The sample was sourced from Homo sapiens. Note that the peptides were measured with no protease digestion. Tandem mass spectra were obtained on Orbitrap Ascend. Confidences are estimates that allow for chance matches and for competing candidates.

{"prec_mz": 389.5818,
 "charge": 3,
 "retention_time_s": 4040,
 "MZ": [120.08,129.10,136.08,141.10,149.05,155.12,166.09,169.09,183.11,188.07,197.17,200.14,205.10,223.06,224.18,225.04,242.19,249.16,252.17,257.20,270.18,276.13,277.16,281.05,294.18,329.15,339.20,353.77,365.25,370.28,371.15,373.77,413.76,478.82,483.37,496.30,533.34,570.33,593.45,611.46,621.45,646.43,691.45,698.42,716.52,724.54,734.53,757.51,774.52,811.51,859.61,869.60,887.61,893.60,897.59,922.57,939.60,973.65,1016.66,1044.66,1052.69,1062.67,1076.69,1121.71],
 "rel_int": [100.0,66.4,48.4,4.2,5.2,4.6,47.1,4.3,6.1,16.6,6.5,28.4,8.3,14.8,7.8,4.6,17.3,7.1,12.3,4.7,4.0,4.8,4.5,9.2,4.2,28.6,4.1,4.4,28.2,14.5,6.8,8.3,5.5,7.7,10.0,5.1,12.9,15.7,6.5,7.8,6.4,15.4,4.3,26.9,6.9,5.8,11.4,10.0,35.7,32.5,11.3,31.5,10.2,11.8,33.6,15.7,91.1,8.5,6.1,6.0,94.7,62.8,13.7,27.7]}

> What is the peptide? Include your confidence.
NLKLKKIYF
Confidence: 99%

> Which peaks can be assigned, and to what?
120.08,Imm-F
136.08,Imm-Y
166.09,y1
200.14,a2
242.19,int LK
257.20,int KK
277.16,y4-NH3(2+)
329.15,y2
339.20,b3-NH3
370.28,int KLK
483.37,int LKLK
533.34,int KKIY
570.33,y4
698.42,y5
811.51,y6
922.57,y7-NH3
939.60,y7
1052.69,y8

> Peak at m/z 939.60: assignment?
The peak at m/z 939.60 is y7: the last 7 residues (KLKKIYF), charge 1+.

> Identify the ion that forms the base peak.
m/z: 120.08 | Ion: Imm-F | Description: the immonium ion of phenylalanine

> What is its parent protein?
NADPH oxidase 2 (CYBB, P04839), residues 433 to 441.